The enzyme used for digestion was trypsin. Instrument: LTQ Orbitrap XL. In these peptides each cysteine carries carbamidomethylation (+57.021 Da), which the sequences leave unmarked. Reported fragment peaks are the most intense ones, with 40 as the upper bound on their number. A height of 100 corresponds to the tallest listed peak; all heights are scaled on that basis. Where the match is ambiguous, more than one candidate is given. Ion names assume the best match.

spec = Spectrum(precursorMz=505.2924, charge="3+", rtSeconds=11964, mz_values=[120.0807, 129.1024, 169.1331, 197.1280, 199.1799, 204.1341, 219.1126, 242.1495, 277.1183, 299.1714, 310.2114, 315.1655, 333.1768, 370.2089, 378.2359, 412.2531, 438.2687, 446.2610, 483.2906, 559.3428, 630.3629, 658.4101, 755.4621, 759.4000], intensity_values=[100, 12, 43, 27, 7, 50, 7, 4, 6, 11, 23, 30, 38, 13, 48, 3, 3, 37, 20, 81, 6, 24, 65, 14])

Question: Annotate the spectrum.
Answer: [(204.1341, "y(2)+ +GK"), (333.1768, "y(3)+ +E"), (446.2610, "y(4)+ +I"), (559.3428, "y(5)+ +L"), (658.4101, "y(6)+ +V"), (755.4621, "y(7)+ +P"), (378.2359, "y(7)++"), (412.2531, "b(4)+"), (483.2906, "b(5)+ +A"), (630.3629, "b(6)+ +F"), (759.4000, "b(7)+ +E"), (129.1024, "y(1)-H2O+"), (315.1655, "y(3)-H2O+"), (169.1331, "PV-CO internal"), (197.1280, "PV internal"), (219.1126, "AF internal"), (242.1495, "IQ internal"), (277.1183, "FE internal"), (299.1714, "GIQ internal"), (310.2114, "PVL internal"), (370.2089, "GIQA internal"), (120.0807, "F immonium")]

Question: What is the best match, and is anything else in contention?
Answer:
1. LGIQAFEPVLIEGK (confident, 99%)